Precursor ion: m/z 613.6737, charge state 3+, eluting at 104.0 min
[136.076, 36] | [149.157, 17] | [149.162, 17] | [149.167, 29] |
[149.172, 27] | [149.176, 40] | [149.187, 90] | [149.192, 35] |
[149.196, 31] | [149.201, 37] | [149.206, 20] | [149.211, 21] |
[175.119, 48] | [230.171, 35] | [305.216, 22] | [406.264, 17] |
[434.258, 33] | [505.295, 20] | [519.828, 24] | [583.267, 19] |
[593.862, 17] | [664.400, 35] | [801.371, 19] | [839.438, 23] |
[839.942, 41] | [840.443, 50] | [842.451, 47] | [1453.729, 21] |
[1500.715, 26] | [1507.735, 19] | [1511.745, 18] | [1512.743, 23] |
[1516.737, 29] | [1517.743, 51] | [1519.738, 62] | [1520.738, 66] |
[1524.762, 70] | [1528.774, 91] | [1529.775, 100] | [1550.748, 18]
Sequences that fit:
  [TMTpro]-EATK[TMTpro]FAAAYCR, secure
Modified residues: a TMTpro tag on the N-terminus and a TMTpro tag on K4
Formula: C70[13C]14H133N17[15N]4O22S
Monoisotopic mass: 1838.0006 Da
From protein: Pyruvate dehydrogenase E1 component subunit alpha, somatic form, mitochondrial (Pdha1, P35486)
Protein's organism: Mus musculus
Precursor neutral mass: 1837.999 Da
Ions assigned:
[136.076, 36] Y immonium | [149.157, 17] ? | [149.162, 17] ? | [149.167, 29] ? |
[149.172, 27] ? | [149.176, 40] ? | [149.187, 90] ? | [149.192, 35] ? |
[149.196, 31] ? | [149.201, 37] ? | [149.206, 20] ? | [149.211, 21] ? |
[175.119, 48] y1 | [230.171, 35] ? | [305.216, 22] tag ion | [406.264, 17] a1 |
[434.258, 33] b1 | [505.295, 20] b2 | [519.828, 24] b4(2+) | [583.267, 19] y5 |
[593.862, 17] ? | [664.400, 35] b7(2+) | [801.371, 19] y7 | [839.438, 23] ? |
[839.942, 41] ? | [840.443, 50] ? | [842.451, 47] ? | [1453.729, 21] ? |
[1500.715, 26] ? | [1507.735, 19] ? | [1511.745, 18] ? | [1512.743, 23] ? |
[1516.737, 29] ? | [1517.743, 51] ? | [1519.738, 62] ? | [1520.738, 66] ? |
[1524.762, 70] ? | [1528.774, 91] ? | [1529.775, 100] ? | [1550.748, 18] ?

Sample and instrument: organism=Mus musculus. The sample: strain: Ts65Dn x B6C3F1 offspring; material: cerebral cortex synaptic fraction; extract: Triton-insoluble synaptic fraction. The digesting enzyme was trypsin. Spectra from Orbitrap Fusion.